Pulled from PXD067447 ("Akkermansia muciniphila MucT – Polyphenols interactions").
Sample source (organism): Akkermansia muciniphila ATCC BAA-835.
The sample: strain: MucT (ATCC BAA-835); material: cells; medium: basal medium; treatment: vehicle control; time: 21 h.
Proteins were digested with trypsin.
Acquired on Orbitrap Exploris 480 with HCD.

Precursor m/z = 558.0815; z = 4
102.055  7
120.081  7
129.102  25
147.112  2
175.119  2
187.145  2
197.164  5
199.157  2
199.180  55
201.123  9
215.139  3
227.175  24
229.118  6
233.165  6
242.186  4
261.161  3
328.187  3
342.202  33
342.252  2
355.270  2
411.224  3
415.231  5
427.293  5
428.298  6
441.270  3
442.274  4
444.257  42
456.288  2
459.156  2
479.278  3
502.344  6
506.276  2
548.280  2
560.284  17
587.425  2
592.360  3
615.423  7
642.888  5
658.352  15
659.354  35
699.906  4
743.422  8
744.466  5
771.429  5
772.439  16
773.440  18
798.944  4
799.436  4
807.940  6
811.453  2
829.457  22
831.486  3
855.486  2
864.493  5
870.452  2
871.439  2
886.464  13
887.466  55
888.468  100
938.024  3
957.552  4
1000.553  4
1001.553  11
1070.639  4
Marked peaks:
y1: 147.112
y3: 411.224
y4: 548.280
y7: 829.457
y7^2: 415.231
y8: 957.552
y8^2: 479.278
y9: 1070.639
y10^2: 592.360
y11^2: 642.888
y12^2: 699.906
y13^2: 743.422
y14^2: 807.940
y15^2: 864.493
y16^2: 938.024
b2: 242.186
b3: 355.270
b4: 502.344
b5: 615.423
b6: 744.466
b7: 831.486
y1-18: 129.102
y7-18: 811.453
y14-18^2: 798.944
y14-17^2: 799.436
y15-18^2: 855.486
a5: 587.425
Imm-E: 102.055
Imm-F: 120.081
Proposed peptides:
* KILFLESNTLLKPAIHTYK: 99%
PTMs: none; Elemental formula: C106H173N25O27; Precursor mass error: +1.6 ppm; Explained intensity: 24%; Bond coverage: 14 of 18; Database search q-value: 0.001; Order taken from the database: K1-I2, P13-I15, T17-Y18